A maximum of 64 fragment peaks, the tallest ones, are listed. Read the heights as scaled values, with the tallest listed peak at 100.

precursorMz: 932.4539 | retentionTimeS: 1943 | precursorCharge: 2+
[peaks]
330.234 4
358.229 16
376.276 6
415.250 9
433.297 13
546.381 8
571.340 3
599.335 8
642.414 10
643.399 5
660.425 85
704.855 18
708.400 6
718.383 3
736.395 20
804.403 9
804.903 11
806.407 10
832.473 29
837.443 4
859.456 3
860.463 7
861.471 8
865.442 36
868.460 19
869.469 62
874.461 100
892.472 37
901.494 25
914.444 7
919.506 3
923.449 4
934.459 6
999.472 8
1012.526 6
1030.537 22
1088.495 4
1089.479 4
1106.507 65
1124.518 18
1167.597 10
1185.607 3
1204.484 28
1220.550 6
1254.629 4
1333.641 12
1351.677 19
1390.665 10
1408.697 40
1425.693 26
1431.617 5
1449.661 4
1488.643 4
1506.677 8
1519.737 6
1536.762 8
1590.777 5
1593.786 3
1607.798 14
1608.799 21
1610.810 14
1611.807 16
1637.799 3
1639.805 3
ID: (tmt)-QGPSHES(ph)GDNLGK(tmt)
P(correct): 0.99
Alternatives: none
Mods: a TMT 6/10/11-plex tag on the N-terminus, phosphorylation on S7 and a TMT 6/10/11-plex tag on K13 | Theoretical neutral mass: 1862.8930 Da | Precursor mass error: +0.2 ppm | Share of listed intensity explained: 57% | Cleavages seen: 10 of 12 | Protein's organism: Plasmodium falciparum | Neutral mass: 1862.893 Da | Order not shown by the fragments: P3-S4, G8-D9
Peak identities: y1 (376.276), y2 (433.297), y3 (546.381), y4 (660.425), y6 (832.473), y7 (999.472), y11 (1449.661), y12 (1506.677), b1 (358.229), b2 (415.250), b4 (599.335), b5 (736.395), b6 (865.442), b9 (1204.484), b11 (1431.617), b12 (1488.643), y4-H2O (642.414), y4-NH3 (643.399), y7-H3PO4 (901.494), y8-H3PO4 (1030.537), y9-H3PO4 (1167.597), y10-H3PO4 (1254.629), y11-H3PO4 (1351.677), y12-H3PO4 (1408.697), y12-H3PO4++ (704.855), b5-H2O (718.383), b7-H3PO4 (934.459), b9-H3PO4 (1106.507), b10-H3PO4 (1220.550), b11-H3PO4 (1333.641), b12-H3PO4 (1390.665), a1 (330.234), a4 (571.340), a5 (708.400), a6 (837.443), precursor-H2O++ (923.449)

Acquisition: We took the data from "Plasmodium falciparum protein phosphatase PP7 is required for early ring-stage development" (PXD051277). The biological material was derived from Plasmodium falciparum 3D7. Experimental condition: strain: 3D7 DiCre PP7-HA:loxP; material: schizonts (saponin-lysed parasite pellet); medium: RPMI 1640 with Albumax II in human erythrocytes; extract: SMOAC phosphopeptide enrichment, basic reversed-phase fractionation; tmt channels: vehicle (DMSO) vs rapamycin-induced PP7 disruption, 5 each; fraction: fraction 4. Proteins were digested with trypsin. Instrument: Orbitrap Eclipse; fragmentation: CID.